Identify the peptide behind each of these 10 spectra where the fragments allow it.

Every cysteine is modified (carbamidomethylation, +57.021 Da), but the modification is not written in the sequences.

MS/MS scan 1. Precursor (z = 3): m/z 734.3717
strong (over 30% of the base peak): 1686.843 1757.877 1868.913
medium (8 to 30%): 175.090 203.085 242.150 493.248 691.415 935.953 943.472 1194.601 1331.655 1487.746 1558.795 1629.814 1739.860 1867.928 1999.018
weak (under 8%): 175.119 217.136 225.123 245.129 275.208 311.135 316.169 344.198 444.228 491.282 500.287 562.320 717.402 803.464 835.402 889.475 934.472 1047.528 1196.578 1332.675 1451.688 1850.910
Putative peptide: AMIQAGAAGVHFEDQLASEKK
Estimated confidence: 0.99
Modifications: none
Measured neutral mass: 2200.093 Da
Order not fixed by the main ion series: A1-M2, G9-V10, E13-D14, Q15-L16, S18-E19
Matched peaks: a2 at 175.09 | b2 at 203.09 | internal-IQ at 242.15 | y2 at 275.21 | b3 at 316.17 | b4 at 444.23 | y4 at 491.28 | y5 at 562.32 | y7 at 803.46 | y16-NH3++ at 835.40 | y18-H2O++ at 934.47 | y18++ at 943.47 | y9 at 1047.53 | y10 at 1194.60 | y11 at 1331.66 | y13 at 1487.75 | y14 at 1558.80 | y15 at 1629.81 | y16 at 1686.84 | y17-H2O at 1739.86 | y17 at 1757.88 | y18-H2O at 1867.93 | y18-NH3 at 1868.91 | y19 at 1999.02

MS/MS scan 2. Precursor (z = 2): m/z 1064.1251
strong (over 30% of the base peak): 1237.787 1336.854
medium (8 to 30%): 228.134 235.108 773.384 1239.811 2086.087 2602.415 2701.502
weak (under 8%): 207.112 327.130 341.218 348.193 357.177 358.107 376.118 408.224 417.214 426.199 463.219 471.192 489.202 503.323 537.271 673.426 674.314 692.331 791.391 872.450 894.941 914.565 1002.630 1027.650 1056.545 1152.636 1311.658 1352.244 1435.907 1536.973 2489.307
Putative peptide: AYLDQTVVPILLQGLATLAK
Estimated confidence: 0.99
Modifications: none
Measured neutral mass: 2126.236 Da
Order not fixed by the main ion series: A1-Y2, P9-I10, L12-Q13, G14-L15, A16-K20
Matched peaks: a2 at 207.11 | b2 at 235.11 | b3 at 348.19 | internal-LDQ at 357.18 | b4 at 463.22 | y5 at 503.32 | y7 at 673.43 | b6-H2O at 674.31 | b6 at 692.33 | b7-H2O at 773.38 | b7 at 791.39 | b8-H2O at 872.45 | y9 at 914.57 | y10 at 1027.65 | y12 at 1237.79 | y13 at 1336.85 | y15 at 1536.97

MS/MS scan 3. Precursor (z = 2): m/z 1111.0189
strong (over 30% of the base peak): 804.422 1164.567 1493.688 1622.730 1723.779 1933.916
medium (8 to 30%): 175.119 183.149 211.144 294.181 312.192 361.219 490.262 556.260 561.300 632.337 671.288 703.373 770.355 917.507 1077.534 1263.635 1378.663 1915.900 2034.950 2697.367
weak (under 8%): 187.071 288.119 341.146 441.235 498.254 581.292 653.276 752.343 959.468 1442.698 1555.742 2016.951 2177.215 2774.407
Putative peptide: DATPLTEDDVSCLTAAAESVR
Estimated confidence: 0.99
Modifications: only the fixed ones
Measured neutral mass: 2220.023 Da
Order not fixed by the main ion series: D1-A2, P4-L5, S19-V20
Matched peaks: y1 at 175.12 | internal-PL-CO at 183.15 | b2 at 187.07 | internal-PL at 211.14 | b3 at 288.12 | internal-TPL-H2O at 294.18 | internal-TPL at 312.19 | y3 at 361.22 | internal-PLTE at 441.24 | y4 at 490.26 | b5 at 498.25 | internal-PLTED at 556.26 | y5 at 561.30 | b6-H2O at 581.29 | y6 at 632.34 | internal-PLTEDD at 671.29 | y7 at 703.37 | y8 at 804.42 | y9 at 917.51 | y10 at 1077.53 | y11 at 1164.57 | y12 at 1263.64 | y13 at 1378.66 | y14 at 1493.69 | y15 at 1622.73 | y16 at 1723.78 | y18-H2O at 1915.90 | y18 at 1933.92 | y19-H2O at 2016.95 | y19 at 2034.95

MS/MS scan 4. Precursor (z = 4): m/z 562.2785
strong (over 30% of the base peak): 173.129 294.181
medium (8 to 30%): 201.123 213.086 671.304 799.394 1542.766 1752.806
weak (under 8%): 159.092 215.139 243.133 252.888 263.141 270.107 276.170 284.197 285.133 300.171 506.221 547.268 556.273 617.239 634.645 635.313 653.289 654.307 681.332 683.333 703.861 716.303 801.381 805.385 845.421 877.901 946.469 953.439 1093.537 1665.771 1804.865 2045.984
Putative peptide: SLSGPDFHALQFFKDFDFK
Estimated confidence: 0.99
Modifications: none
Measured neutral mass: 2245.085 Da
Order not fixed by the main ion series: S1-L2, S3-G4, H8-Q11, F16-D17, F18-K19
Matched peaks: a2 at 173.13 | b2 at 201.12 | internal-PD at 213.09 | internal-GPD at 270.11 | y2-H2O at 276.17 | internal-FH at 285.13 | y2 at 294.18 | internal-KDFD at 506.22 | y8++ at 547.27 | y4 at 556.27 | y15+++ at 634.65 | y5-H2O at 653.29 | y5 at 671.30 | internal-PDFHAL at 681.33 | y6 at 799.39 | y13++ at 845.42 | y7 at 946.47 | y8 at 1093.54 | y12 at 1542.77 | y14 at 1804.87 | y17 at 2045.98

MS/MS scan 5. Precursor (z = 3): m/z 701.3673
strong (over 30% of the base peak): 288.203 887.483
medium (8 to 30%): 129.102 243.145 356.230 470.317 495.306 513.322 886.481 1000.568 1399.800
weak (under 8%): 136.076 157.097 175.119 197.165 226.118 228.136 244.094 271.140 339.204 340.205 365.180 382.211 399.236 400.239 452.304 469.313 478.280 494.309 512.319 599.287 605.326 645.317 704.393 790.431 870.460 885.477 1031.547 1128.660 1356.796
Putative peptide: ENYPNLQIVGGNVVTASQAK
Estimated confidence: 0.60
Measured neutral mass: 2101.080 Da
Matched peaks: y1-H2O at 129.10 | Y immonium at 136.08 | b2 at 244.09 | y6 at 605.33 | y7 at 704.39 | y11 at 1031.55

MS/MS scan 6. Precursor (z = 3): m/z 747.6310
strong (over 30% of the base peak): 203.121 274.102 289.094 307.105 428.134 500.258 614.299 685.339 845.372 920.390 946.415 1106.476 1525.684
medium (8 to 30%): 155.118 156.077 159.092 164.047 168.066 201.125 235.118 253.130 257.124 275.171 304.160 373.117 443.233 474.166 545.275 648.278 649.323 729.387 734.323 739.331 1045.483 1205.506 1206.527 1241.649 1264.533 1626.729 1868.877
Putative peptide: ECSPCDTSVCVTCANGPNGR
Estimated confidence: 0.90
Modifications: only the fixed ones
Measured neutral mass: 2239.871 Da
Order not fixed by the main ion series: E1-P4, C5-V9, P17-R20
Matched peaks: internal-PCD at 373.12 | y4 at 443.23 | b4 at 474.17 | y5 at 500.26 | y6 at 614.30 | y7 at 685.34 | y8 at 845.37 | y9 at 946.42 | y10 at 1045.48 | y11 at 1205.51

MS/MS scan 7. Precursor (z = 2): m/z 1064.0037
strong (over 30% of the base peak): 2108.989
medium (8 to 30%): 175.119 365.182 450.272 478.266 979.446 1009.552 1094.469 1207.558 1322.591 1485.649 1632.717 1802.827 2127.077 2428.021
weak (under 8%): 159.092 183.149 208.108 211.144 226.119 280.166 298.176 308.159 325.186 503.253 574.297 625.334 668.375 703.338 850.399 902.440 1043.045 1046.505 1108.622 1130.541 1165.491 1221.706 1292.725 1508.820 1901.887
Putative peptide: QPVGLFYDLDEFEANVDR
Estimated confidence: 0.99
Modifications: none
Measured neutral mass: 2125.993 Da
Order not fixed by the main ion series: Q1-P2, G4-L5, N15-D17
Matched peaks: y1 at 175.12 | b2-H2O at 208.11 | b2 at 226.12 | b3-NH3 at 308.16 | b3 at 325.19 | b4-NH3 at 365.18 | b5-NH3 at 478.27 | y4 at 503.25 | y5 at 574.30 | b6-NH3 at 625.33 | y6 at 703.34 | y7 at 850.40 | b8-H2O at 902.44 | y8 at 979.45 | y9 at 1094.47 | b10-H2O at 1130.54 | y10 at 1207.56 | y11 at 1322.59 | y12 at 1485.65 | y13 at 1632.72 | y15 at 1802.83 | y16 at 1901.89

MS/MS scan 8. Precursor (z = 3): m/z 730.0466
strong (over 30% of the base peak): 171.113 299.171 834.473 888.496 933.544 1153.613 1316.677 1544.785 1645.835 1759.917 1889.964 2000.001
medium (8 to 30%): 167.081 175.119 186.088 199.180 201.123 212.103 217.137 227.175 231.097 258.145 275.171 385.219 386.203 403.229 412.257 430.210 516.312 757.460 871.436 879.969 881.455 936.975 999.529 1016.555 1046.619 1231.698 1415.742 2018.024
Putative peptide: GLQMLTEVYHQMGALLQQK
Estimated confidence: 0.99
Modifications: none
Measured neutral mass: 2187.118 Da
Order not fixed by the main ion series: G1-L2, G13-L15, Q18-K19
Matched peaks: b2 at 171.11 | internal-LL-CO at 199.18 | internal-LL at 227.18 | internal-TE at 231.10 | y2-NH3 at 258.15 | y2 at 275.17 | b3 at 299.17 | y3-H2O at 385.22 | y3-NH3 at 386.20 | y3 at 403.23 | b4 at 430.21 | y4 at 516.31 | y7 at 757.46 | y15++ at 879.97 | y8 at 888.50 | y16-NH3++ at 936.98 | y9-NH3 at 999.53 | y9 at 1016.56 | y10 at 1153.61 | y11 at 1316.68 | y12 at 1415.74 | y13 at 1544.79 | y14 at 1645.84 | y16 at 1889.96 | y17-H2O at 2000.00 | y17 at 2018.02

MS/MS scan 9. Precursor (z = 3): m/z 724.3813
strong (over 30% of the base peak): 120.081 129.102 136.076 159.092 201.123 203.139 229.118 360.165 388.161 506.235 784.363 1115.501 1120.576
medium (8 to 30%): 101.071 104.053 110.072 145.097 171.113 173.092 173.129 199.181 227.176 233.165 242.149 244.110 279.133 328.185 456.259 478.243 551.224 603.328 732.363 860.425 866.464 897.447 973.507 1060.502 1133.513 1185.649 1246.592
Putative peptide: TATFAISILQEIDTNYKDK
Estimated confidence: 0.60
Measured neutral mass: 2170.122 Da
Matched peaks: Q immonium at 101.07 | F immonium at 120.08 | y1-H2O at 129.10 | Y immonium at 136.08 | a2 at 145.10 | b2 at 173.09

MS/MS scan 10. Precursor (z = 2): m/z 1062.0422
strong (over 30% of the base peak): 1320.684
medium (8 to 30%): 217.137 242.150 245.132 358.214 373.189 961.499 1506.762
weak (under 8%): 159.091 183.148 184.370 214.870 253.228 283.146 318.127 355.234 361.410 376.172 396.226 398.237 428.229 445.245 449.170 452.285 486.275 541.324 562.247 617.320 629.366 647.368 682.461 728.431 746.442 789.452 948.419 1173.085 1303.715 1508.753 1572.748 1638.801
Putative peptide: MLLQMWPYVGDMAVDILK
Estimated confidence: 0.90
Modifications: none
Measured neutral mass: 2122.070 Da
Order not fixed by the main ion series: M1-L2, P7-V9, G10-D11, M12-K18
Matched peaks: W immonium at 159.09 | a2 at 217.14 | internal-LQ at 242.15 | b2 at 245.13 | internal-MW at 318.13 | internal-LLQ at 355.23 | b3 at 358.21 | internal-LQM at 373.19 | b4 at 486.28 | b5 at 617.32 | y7 at 789.45 | y9 at 961.50 | y12 at 1320.68 | y13 at 1506.76

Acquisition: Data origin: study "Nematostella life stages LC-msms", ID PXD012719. Taxon: Nematostella vectensis. Enzymatic digestion was performed using trypsin. Data were collected on Q Exactive. These are deconvoluted peaks, so an ion of higher charge, the precursor included, can appear at its 1+ m/z.